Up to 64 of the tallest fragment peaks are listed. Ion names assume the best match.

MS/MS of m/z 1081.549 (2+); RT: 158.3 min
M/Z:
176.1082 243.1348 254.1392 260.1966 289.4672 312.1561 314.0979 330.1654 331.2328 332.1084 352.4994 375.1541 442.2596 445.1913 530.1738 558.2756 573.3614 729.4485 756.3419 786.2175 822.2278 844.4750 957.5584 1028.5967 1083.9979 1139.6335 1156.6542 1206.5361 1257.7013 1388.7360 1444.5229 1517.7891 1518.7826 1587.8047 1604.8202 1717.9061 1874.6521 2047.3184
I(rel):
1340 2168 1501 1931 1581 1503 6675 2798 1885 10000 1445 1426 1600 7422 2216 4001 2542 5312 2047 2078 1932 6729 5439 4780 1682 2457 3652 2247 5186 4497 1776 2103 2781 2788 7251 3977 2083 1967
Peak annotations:
y2	260.1966
y3	331.2328
y5	573.3614
y7	729.4485
y8	844.4750
y9	957.5584
y10	1028.5967
y11	1156.6542
y12	1257.7013
y13	1388.7360
y14	1517.7891
y15	1604.8202
y16	1717.9061
b3	332.1084
b4	445.1913
b5	558.2756
y11-NH3	1139.6335
b3-H2O	314.0979
b7-H2O	756.3419
EI internal	243.1348
SEI-H2O internal	312.1561
SEI internal	330.1654
y14 iso1	1518.7826
Candidate: DSEIISEMTQAIDGVLEALK
Probability: 0.99
Modified residues: none; Molecular formula: C92H156N22O35S; Source protein: Apolipoprotein B (APOB, A0A671VIR8); Protein's organism: Sparus aurata; Neutral mass: 2161.083 Da

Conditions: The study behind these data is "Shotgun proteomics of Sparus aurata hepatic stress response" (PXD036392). The sample was taken from Sparus aurata. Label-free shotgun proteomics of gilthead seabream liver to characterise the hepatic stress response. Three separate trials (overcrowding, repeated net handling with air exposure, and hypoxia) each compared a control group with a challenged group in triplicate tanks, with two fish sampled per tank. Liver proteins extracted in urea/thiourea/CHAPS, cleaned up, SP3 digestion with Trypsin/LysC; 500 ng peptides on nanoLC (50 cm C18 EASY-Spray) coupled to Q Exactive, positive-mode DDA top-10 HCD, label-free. Sample details: material: liver; trial: hypoxia; time: 48 h. Enzymatic digestion was performed using trypsin. MS instrument: Q Exactive.